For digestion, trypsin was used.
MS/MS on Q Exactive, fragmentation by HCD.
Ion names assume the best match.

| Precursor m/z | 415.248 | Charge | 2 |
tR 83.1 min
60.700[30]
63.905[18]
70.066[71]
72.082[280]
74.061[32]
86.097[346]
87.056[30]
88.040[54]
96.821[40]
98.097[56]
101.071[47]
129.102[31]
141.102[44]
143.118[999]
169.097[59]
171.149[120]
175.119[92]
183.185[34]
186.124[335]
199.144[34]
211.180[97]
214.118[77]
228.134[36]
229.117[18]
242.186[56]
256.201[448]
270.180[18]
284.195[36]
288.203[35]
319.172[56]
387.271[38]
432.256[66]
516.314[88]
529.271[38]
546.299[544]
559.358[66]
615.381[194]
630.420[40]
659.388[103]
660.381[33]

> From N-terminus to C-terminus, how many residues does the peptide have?
It contains 7 residues.

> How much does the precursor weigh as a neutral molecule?
828.481 Da. Working: subtract the proton mass 1.00728 from the m/z, then multiply by 2.

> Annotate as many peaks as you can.
175.119 y1+, 319.172 y3+, 432.256 y4+, 546.299 y5+, 659.388 y6+, 284.195 b2+, 529.271 y5-NH3+, 143.118 a1+, 256.201 a2+, 228.134 int. IN, 86.097 imm L/I, 87.056 imm N

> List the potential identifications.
{"(cam)-LINLSGR": "85%", "other": "15%"}

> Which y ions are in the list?
y1, y3, y4, y5 and y6.

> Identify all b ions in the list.
b2.

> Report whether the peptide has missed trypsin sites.
There are none.

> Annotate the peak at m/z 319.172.
For m/z 319.172, the assignment is y3+: the last 3 residues (SGR), charge 1+.